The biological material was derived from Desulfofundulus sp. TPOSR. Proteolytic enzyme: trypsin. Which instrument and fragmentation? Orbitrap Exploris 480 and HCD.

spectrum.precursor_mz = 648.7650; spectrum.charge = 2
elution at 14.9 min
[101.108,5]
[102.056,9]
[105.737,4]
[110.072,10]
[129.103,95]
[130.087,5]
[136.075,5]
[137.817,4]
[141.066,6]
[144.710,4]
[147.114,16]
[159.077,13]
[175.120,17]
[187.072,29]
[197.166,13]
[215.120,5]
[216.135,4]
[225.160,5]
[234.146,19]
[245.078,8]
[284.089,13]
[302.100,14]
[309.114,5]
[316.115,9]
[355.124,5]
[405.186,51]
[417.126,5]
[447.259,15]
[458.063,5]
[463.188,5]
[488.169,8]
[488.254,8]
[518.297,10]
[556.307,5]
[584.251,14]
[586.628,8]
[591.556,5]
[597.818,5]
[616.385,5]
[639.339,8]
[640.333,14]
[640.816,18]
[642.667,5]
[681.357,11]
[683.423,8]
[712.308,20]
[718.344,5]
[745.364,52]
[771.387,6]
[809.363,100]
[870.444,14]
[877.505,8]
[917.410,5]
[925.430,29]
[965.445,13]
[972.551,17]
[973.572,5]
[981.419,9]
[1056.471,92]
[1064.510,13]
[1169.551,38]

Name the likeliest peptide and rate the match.
ADEGDPGAFM(ox)DR (0.99)

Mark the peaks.
imm. E 102.06
a2 159.08
y1 175.12
b2 187.07
int(DEG-H2O) 284.09
int(DEG) 302.10
b3 316.12
b4-H2O 355.12
y7++ 405.19
int(DEGD) 417.13
b5 488.17
y4 584.25
y6 712.31
y7-CH4SO 745.36
y7 809.36
y9-CH4SO 917.41
y9 981.42

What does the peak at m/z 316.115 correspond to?
The annotation at m/z 316.115 is b3, which stands for the first 3 residues (ADE), charge 1+.

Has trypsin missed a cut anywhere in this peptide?
None present.